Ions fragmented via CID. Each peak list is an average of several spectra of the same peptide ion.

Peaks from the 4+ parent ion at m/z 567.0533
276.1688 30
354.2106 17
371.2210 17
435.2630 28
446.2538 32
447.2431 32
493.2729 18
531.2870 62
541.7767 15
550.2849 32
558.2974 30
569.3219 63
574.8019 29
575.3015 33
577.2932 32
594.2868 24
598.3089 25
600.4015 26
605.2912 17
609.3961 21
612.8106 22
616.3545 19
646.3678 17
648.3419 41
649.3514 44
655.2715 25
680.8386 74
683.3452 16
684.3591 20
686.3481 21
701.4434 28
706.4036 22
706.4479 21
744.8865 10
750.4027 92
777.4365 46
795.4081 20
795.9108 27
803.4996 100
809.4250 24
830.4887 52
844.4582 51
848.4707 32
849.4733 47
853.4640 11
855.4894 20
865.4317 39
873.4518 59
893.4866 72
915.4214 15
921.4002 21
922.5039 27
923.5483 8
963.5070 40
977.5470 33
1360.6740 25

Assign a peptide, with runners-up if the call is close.
YTAAIGVTKPDYHAAFILADK [99%]

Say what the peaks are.
680.8386 y12²⁺, 873.4518 y16²⁺, 777.4365 y7, 575.3015 y10²⁺ isotope, 848.4707 y8, 550.2849 b11-H2O²⁺, 446.2538 y4, 577.2932 b6, 574.8019 y10²⁺, 795.9108 y14²⁺ isotope, 1360.6740 y12, 655.2715 PDYHAA internal, 706.4036 y6, 795.4081 y14²⁺, 493.2729 y9²⁺, 371.2210 IGVT internal

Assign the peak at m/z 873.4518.
m/z 873.4518 is y16²⁺: the last 16 residues (GVTKPDYHAAFILADK), charge 2+.

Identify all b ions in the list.
b6.

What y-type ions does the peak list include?
y4, y6, y7, y8, y9, y10, y12, y14 and y16.